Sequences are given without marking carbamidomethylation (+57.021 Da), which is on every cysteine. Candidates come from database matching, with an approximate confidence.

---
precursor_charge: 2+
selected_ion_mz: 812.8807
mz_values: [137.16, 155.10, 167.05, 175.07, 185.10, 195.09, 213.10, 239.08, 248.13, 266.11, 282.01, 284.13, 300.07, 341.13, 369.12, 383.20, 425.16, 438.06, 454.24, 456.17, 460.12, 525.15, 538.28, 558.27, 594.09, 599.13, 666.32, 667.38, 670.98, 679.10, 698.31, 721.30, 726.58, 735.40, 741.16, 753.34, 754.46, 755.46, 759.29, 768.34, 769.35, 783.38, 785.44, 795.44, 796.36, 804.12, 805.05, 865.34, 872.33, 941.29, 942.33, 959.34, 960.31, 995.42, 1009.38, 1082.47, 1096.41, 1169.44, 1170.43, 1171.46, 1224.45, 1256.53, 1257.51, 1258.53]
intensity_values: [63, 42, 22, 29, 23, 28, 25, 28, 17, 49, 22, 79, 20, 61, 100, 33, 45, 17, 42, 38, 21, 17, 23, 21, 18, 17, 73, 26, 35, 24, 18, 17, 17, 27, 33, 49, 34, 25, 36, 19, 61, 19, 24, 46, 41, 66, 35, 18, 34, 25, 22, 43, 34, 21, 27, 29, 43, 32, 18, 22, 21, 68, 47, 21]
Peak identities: 155.10 y1 +K[Label:13C(6)15N(2)]; 284.13 y2 +E; 383.20 y3 +V; 454.24 y4 +A; 666.32 y6 +PD; 753.34 y7 +S; 995.42 y9 +EL; 1082.47 y10 +S; 1169.44 y11 +S; 1256.53 y12 +S; 769.35 y15^2 +SGH; 175.07 b2 +SS; 369.12 b4 +GH; 456.17 b5 +S; 759.29 b8 +SSE; 872.33 b9 +L; 959.34 b10 +S; 1171.46 b12 +PD; 137.16 y1-H2O; 735.40 y7-H2O; 438.06 b5-H2O; 525.15 b6-H2O; 941.29 b10-H2O; 1224.45 b13-H2O; 341.13 a4; 804.12 precursor-H2O^2; 667.38 y6 iso1; 1170.43 y11 iso1; 1257.51 y12 iso1
Ranked matches:
- SSGHSSSELSPDAVEK[Label:13C(6)15N(2)]	0.99
Cleavages seen: 13 of 15
From protein: Serine/arginine repetitive matrix protein 2 (SRRM2, Q9UQ35)
Protein positions: 1378-1393
Species: Homo sapiens
Neutral mass: 1623.747 Da

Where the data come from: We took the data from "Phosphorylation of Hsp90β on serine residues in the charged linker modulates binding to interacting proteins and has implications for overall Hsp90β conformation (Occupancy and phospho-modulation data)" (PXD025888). Sample: Homo sapiens. Hsp90β immunopurified, SDS-PAGE, trypsin/LysC digestion, SILAC heavy reference mixed 1:1; or miST digestion with TiO2 phosphopeptide enrichment. Orbitrap Fusion, nanoLC C18, PRM or DDA. Acquired on Orbitrap Fusion. Expect fragment mass errors of up to 0.5 m/z.